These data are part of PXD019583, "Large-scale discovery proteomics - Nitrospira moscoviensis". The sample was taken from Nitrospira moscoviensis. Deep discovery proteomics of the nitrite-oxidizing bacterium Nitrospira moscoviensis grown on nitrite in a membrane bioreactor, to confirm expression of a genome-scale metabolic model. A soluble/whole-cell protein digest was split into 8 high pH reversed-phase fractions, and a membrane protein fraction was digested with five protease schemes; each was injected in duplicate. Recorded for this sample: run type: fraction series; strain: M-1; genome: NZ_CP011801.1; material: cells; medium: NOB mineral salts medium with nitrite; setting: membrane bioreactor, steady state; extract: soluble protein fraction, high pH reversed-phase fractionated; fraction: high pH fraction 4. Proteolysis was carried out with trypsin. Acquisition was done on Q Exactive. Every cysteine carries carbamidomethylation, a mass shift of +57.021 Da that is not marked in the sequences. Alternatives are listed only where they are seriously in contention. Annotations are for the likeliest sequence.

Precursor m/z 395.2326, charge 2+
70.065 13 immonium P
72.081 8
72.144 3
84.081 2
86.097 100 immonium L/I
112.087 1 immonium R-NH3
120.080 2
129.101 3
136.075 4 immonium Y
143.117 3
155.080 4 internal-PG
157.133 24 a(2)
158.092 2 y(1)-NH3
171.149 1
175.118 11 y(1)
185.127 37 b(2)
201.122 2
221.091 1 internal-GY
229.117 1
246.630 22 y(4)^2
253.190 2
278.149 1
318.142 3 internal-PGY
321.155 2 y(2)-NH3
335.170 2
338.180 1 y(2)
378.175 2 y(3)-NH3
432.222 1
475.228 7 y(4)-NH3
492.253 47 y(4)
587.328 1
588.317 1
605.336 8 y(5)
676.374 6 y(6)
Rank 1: LALPGYR - firm
Modified residues: none; Formula: C37H60N10O9; Precursor mass error: -4.8 ppm; Explained intensity: 90%; Bonds covered: 5 of 6; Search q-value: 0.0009; Source protein: N-acetyltransferase domain-containing protein (NITMOv2_1961, A0A0K2GBQ2); Protein positions: 152-158; Measured neutral mass: 788.451 Da; Stretches of unproven order: P4-G5